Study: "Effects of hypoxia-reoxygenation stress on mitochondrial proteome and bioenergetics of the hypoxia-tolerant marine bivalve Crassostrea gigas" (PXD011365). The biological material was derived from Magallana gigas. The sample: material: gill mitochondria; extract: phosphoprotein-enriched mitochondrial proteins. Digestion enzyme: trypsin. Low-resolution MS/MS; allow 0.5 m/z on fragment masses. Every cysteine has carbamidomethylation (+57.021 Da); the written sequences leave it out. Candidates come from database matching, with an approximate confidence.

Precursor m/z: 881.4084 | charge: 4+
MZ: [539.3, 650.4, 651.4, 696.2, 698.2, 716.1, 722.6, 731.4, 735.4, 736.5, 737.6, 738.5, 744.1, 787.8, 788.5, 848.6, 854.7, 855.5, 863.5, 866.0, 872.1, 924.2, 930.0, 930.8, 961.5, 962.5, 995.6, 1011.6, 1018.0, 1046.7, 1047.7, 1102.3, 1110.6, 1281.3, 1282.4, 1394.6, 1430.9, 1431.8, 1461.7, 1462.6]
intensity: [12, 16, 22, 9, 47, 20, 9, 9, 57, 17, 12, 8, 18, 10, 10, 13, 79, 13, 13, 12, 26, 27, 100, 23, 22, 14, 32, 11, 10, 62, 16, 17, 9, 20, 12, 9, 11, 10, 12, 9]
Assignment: EESSEREDTFLENGHSTANSPLSVAVKGDDSSK (prob. 0.60) or something else (prob. 0.40)
Fragment annotation: 930.0 b26^3, 854.7 y25^3, 1281.3 y25^2, 650.4 b17^3, 787.8 y16^2